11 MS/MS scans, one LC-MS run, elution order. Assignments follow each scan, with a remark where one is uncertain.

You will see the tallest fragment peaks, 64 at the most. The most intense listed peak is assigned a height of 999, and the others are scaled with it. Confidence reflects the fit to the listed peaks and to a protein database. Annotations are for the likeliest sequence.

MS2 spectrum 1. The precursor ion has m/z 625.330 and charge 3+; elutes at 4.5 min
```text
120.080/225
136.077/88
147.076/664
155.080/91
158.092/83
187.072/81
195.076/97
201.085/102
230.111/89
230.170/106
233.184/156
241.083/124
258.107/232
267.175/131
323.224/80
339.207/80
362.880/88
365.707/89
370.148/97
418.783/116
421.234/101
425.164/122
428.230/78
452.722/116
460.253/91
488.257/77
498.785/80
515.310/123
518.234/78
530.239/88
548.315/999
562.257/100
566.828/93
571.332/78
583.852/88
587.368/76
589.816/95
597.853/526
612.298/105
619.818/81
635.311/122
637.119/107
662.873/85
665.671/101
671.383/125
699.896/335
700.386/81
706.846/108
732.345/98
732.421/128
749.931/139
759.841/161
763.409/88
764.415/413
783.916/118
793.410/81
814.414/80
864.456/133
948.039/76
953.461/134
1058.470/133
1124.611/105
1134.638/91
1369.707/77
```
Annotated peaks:
147.076,y1+
548.315,b4++
597.853,b5++
671.383,b6++
699.896,b7++
764.415,b8++
864.456,b10++
258.107,y2-H2O+
662.873,b6-NH3++
187.072,internal GE
201.085,internal EA
120.080,imm. F
ID: (+304.21)-K(+304.21)QN(+0.98)DVFGEAEQ
Conf.: likely, 75%
Competing matches: (+304.21)-K(+304.21)Q(+0.98)NDVFGEAEQ, unlikely, 20%
Localization is not certain.

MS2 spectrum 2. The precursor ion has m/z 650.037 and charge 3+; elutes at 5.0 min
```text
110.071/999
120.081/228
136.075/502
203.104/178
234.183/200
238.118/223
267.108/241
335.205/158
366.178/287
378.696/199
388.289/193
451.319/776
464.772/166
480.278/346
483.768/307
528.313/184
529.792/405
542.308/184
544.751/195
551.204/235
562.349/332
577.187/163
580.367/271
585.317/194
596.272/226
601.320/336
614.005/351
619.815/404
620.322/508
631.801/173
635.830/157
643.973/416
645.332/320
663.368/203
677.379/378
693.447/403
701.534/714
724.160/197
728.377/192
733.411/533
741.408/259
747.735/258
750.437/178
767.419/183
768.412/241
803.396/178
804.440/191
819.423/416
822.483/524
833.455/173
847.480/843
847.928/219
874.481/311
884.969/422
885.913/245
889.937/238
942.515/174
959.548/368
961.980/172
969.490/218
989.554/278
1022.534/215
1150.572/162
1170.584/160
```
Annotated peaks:
451.319,y1+
580.367,y2+
693.447,y3+
822.483,y4+
959.548,y5+
480.278,y5++
620.322,b3+
733.411,b4+
562.349,y2-H2O+
942.515,y5-NH3+
366.178,internal VHE
110.071,imm. H
ID: (+304.21)-DAELRVHELEK(+304.21) picked at isotope +1
Conf.: probable, 90%
Molecular formula: C73[13C]14H145N19[15N]4O26 | Monoisotopic mass: 1946.1082 Da | Intensity explained: 29%

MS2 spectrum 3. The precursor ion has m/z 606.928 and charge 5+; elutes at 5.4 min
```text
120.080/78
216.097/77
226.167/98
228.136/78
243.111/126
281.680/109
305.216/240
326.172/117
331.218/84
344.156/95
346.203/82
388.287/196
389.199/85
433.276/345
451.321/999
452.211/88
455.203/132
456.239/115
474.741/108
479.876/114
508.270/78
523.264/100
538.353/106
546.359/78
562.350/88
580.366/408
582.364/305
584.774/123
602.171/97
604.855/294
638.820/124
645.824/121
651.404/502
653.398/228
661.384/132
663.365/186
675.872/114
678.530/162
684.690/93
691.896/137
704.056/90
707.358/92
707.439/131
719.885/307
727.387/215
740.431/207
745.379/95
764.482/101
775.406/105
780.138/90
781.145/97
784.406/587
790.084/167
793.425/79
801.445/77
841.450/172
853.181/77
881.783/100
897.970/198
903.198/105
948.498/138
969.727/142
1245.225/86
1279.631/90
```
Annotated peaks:
451.321,y1+
226.167,y1++
580.366,y2+
651.404,y3+
764.482,y4+
433.276,b1+
546.359,b2+
661.384,b3+
604.855,b5++
719.885,b7++
784.406,b8++
897.970,b10++
562.350,y2-H2O+
281.680,y2-H2O++
775.406,b8-H2O++
216.097,internal QS
228.136,internal IN
243.111,internal NQ
344.156,internal QQS
663.365,internal DDK(+304.21)
305.216,whole tag
ID: (+304.21)-QLDDK(+304.21)DDEINQQSQLAEK(+304.21) picked at isotope +1
Conf.: confident, 98%
Molecular formula: C110[13C]21H216N28[15N]6O46 | Monoisotopic mass: 3028.6135 Da | Intensity explained: 50%

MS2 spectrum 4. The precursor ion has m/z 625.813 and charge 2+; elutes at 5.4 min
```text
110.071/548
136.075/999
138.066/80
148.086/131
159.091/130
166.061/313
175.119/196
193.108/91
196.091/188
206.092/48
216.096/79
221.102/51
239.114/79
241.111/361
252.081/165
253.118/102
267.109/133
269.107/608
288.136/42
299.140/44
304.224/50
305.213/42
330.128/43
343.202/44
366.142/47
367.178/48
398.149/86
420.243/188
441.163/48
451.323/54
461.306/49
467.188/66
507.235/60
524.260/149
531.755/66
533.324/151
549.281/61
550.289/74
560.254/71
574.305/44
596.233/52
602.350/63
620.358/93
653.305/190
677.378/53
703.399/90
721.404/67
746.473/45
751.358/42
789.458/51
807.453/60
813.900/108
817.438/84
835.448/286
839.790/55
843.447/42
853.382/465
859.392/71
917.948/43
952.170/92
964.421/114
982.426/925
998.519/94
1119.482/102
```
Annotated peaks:
253.118,y2+
420.243,b1+
533.324,b2+
620.358,b3+
721.404,b4+
835.448,b5+
998.519,b6+
602.350,b3-H2O+
703.399,b4-H2O+
817.438,b5-H2O+
807.453,a5+
136.075,imm. Y
305.213,whole tag
ID: (+304.21)-DISTNYYA
Conf.: confident, 98%
Molecular formula: C50[13C]7H84N10[15N]2O19 | Monoisotopic mass: 1249.6151 Da | Intensity explained: 25% | Termini: one end was not made by the enzyme

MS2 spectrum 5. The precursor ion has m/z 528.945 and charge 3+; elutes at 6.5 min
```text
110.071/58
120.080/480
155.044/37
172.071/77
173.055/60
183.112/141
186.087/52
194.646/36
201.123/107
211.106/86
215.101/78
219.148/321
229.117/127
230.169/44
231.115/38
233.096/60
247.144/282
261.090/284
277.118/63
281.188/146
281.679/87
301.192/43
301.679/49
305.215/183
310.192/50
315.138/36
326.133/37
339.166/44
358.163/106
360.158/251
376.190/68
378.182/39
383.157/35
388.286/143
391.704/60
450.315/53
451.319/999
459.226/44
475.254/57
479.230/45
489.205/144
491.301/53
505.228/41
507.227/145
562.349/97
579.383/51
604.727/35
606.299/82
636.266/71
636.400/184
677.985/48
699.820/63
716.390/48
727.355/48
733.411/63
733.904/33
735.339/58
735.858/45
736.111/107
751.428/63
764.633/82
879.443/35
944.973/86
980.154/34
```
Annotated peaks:
451.319,y1+
579.383,y2+
636.400,y3+
751.428,y4+
247.144,b2+
378.182,b3+
507.227,b4+
606.299,b5+
735.339,b6+
562.349,y2-NH3+
281.679,y2-NH3++
310.192,y3-NH3++
733.411,y4-H2O+
219.148,a2+
479.230,a4+
173.055,internal DG
186.087,internal GQ
201.123,internal EV-CO
211.106,internal EV-H2O
215.101,internal VD
229.117,internal EV
231.115,internal VM
233.096,internal ME-CO
261.090,internal ME
358.163,internal EVE
360.158,internal VME
459.226,internal VMEV
489.205,internal MEVE
120.080,imm. F
305.215,whole tag
ID: FVMEVEVDGQK(+304.21)
Conf.: confident, 99%
Molecular formula: C64[13C]7H114N14[15N]2O22S | Monoisotopic mass: 1583.8190 Da | Intensity explained: 69%

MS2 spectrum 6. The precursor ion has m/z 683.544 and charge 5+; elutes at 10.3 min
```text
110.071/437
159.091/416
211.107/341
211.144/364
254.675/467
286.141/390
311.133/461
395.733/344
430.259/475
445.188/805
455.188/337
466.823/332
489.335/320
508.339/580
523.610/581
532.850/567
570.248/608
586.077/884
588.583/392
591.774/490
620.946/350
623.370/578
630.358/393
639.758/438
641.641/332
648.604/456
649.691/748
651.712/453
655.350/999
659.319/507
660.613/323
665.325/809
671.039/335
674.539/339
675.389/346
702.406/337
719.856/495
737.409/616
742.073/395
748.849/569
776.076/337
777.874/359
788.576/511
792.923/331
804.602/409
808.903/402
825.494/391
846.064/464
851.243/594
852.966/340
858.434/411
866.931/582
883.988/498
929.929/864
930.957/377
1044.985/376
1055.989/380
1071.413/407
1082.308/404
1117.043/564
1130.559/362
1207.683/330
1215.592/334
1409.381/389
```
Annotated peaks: none made
ID: no reliable match

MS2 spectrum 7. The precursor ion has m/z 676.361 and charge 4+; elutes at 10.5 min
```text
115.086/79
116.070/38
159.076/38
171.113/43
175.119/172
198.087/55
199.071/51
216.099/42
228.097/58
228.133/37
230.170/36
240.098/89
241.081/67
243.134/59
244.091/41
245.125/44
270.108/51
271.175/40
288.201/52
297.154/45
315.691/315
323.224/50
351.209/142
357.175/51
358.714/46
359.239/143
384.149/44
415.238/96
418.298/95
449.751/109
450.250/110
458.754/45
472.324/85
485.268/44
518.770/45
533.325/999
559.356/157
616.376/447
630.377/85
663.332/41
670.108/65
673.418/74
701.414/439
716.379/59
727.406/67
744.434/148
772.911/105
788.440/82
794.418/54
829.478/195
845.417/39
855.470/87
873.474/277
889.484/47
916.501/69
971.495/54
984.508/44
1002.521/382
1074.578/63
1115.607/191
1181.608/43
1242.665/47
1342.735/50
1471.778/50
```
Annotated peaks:
175.119,y1+
288.201,y2+
359.239,y3+
472.324,y4+
559.356,y5+
616.376,y6+
744.434,y7+
873.474,y8+
1002.521,y9+
1115.607,y10+
418.298,b1+
533.325,b2+
630.377,b3+
701.414,b4+
829.478,b5+
916.501,b6+
1074.578,b8+
794.418,b12++
271.175,y2-NH3+
727.406,y7-NH3+
855.470,y8-H2O+
984.508,y9-H2O+
971.495,b15-NH3++
673.418,a4+
159.076,internal SA
198.087,internal QS-H2O
216.099,internal QS
243.134,internal LE
297.154,internal PAQ
ID: (+304.21)-LDPAQSASREN(+0.98)LLEEQGSIALR
Conf.: probable, 90%
Molecular formula: C108[13C]7H193N31[15N]2O41 | Monoisotopic mass: 2701.4207 Da | Intensity explained: 66%

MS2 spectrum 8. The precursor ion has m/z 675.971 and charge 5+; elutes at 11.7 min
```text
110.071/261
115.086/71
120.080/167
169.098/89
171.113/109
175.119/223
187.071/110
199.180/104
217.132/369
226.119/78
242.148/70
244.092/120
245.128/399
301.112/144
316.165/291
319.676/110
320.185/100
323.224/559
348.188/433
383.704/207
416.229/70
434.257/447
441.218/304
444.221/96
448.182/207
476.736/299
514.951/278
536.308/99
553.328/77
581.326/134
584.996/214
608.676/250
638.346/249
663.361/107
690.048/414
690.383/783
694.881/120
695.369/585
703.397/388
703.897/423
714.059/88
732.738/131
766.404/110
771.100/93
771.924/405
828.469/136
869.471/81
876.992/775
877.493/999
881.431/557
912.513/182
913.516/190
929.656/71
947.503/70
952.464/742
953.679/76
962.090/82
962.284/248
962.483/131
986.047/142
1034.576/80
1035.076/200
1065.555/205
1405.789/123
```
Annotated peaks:
175.119,y1+
695.369,b4+
1405.789,b11+
703.397,b11++
694.881,b11-NH3++
771.924,b13-NH3++
703.897,b11++ M+1
ID: (+304.21)-M(+15.99)AATELRGVVGPGPAAIAALGGGGAGPPVVGGGGGR picked at isotope +1
Conf.: possible, 60%

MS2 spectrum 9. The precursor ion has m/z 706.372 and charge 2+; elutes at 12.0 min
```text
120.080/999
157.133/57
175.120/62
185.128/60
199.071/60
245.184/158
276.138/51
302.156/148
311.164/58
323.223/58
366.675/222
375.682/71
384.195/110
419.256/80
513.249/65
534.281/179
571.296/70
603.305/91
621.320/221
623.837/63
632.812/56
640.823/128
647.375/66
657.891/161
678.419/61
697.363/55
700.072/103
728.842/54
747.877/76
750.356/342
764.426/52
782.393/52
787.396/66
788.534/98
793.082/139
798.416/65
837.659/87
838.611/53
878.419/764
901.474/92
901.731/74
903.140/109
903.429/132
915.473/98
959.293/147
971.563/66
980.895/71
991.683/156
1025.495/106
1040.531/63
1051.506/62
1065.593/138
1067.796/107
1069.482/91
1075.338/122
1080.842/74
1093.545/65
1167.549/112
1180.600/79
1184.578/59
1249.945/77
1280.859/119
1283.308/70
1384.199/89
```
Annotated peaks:
245.184,y2+
419.256,b1+
534.281,b2+
621.320,b3+
750.356,b4+
878.419,b5+
1025.495,b6+
1167.549,b8+
603.305,b3-H2O+
697.363,prec-H2O++
157.133,internal AL-CO
185.128,internal AL
120.080,imm. F
ID: (+304.21)-NDSEQFAALL
Conf.: confident, 99%
Molecular formula: C56[13C]7H99N13[15N]2O21 | Monoisotopic mass: 1410.7315 Da | Intensity explained: 42% | Termini: one end was not made by the enzyme

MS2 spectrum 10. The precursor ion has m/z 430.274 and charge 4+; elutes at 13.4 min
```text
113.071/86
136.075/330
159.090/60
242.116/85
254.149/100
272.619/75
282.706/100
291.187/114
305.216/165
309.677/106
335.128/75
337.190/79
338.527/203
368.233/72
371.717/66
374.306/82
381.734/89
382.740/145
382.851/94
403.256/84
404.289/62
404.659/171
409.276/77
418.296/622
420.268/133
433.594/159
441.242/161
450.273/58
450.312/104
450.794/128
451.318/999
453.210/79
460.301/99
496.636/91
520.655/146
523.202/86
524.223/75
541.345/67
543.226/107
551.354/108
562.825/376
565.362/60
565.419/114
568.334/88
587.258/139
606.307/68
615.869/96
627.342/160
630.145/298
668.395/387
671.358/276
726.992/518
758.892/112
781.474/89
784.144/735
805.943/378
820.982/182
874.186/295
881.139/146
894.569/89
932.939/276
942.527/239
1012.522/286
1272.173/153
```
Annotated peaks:
451.318,y1+
282.706,y2++
418.296,b1+
668.395,b3+
781.474,b4+
894.569,b5+
403.256,y5-H2O++
460.301,y6-NH3++
136.075,imm. Y
305.216,whole tag
ID: (+304.21)-LYSILGTTLK(+304.21) picked at isotope +1
Conf.: confident, 99%
Molecular formula: C68[13C]14H139N13[15N]4O21 | Monoisotopic mass: 1716.0683 Da | Intensity explained: 26%

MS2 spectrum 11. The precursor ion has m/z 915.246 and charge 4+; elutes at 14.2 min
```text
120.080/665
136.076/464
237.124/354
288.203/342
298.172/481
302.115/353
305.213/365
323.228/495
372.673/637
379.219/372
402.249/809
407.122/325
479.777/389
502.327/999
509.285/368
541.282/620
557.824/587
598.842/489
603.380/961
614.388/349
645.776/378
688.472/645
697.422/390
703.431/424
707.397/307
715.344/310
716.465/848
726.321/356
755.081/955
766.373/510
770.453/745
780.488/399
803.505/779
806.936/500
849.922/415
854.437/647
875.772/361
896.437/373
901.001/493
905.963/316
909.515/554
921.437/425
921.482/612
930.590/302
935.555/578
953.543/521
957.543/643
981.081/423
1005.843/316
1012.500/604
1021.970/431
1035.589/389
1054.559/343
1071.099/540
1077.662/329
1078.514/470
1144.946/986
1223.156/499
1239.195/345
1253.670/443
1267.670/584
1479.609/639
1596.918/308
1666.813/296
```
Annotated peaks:
288.203,y2+
726.321,y5+
603.380,b4+
716.465,b5+
803.505,b6+
1035.589,b8+
854.437,y15-H2O++
957.543,b13-H2O++
688.472,a5+
120.080,imm. F
136.076,imm. Y
305.213,whole tag
ID: (+304.21)-VGAAISMTYITSK(+304.21)PIVFVGTGQTYC(+57.02)DLR picked at isotope +1
Conf.: possible, 60%

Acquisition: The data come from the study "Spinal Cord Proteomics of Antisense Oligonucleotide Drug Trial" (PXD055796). The material is from Homo sapiens. Conditions of this sample: run type: fraction series; material: spinal cord tissue; extract: high-pH reversed-phase peptide fraction; fraction: 54. The proteins underwent trypsin digestion. Note that the data were acquired on Orbitrap Astral with HCD fragmentation.